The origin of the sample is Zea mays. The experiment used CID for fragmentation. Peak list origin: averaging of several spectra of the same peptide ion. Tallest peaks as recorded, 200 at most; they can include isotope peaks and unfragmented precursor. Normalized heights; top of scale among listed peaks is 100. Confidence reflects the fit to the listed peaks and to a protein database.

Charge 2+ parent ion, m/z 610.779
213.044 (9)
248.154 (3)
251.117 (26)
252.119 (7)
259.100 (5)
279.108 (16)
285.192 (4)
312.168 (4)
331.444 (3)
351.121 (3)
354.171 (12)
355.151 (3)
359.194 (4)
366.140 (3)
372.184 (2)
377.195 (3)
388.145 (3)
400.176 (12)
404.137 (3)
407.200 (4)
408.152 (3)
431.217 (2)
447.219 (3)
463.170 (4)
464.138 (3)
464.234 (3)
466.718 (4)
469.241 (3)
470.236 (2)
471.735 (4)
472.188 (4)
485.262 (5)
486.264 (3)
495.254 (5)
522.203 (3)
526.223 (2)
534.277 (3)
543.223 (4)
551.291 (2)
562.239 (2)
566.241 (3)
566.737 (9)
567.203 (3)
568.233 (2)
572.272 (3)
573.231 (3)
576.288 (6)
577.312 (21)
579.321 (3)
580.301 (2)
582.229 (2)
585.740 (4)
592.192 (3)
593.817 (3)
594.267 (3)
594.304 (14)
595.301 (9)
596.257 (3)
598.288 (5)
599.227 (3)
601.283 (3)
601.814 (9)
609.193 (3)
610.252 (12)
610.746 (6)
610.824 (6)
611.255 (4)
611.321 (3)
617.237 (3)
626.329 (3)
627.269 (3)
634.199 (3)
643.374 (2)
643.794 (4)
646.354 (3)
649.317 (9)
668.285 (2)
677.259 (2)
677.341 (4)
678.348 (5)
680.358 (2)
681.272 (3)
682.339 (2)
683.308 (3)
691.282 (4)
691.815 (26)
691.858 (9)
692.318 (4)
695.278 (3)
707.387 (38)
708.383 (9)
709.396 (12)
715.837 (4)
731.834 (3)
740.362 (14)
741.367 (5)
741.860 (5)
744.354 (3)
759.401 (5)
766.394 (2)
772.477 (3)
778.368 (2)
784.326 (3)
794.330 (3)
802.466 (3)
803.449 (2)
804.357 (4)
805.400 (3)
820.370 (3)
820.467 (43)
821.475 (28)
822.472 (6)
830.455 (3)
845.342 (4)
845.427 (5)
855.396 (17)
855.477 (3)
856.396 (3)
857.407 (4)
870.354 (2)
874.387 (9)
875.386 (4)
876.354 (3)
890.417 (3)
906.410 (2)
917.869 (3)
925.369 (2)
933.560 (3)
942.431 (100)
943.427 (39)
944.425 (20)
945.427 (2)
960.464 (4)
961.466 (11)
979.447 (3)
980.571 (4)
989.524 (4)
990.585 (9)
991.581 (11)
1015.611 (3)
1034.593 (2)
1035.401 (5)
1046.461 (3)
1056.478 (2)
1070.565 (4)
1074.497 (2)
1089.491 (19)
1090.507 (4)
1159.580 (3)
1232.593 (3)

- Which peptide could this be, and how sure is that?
  MFSDYLSETK [99%]

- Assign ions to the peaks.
  y2 = 248.15, a2 = 251.12, a2 13C = 252.12, b2 = 279.11, y3-18 = 359.19, b3 = 366.14, y3 = 377.20, b4-18 = 463.17, y4 = 464.23, y5 = 577.31, y6 = 740.36, y6 13C = 741.37, y7 = 855.40, y7 13C = 856.40, y7 13C2 = 857.41, y8-17 = 925.37, y8 = 942.43, y8 13C = 943.43, y8 13C2 = 944.43, y8 13C3 = 945.43, y9 = 1089.49, y9 13C = 1090.51

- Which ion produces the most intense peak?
  m/z 942.431 is y8: the last 8 residues (SDYLSETK), charge 1+.

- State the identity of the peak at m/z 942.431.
  The identity of the m/z 942.431 peak is y8: the last 8 residues (SDYLSETK), charge 1+.

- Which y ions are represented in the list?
  y2, y3, y4, y5, y6, y7, y8 and y9.

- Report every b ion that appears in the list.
  b2 and b3.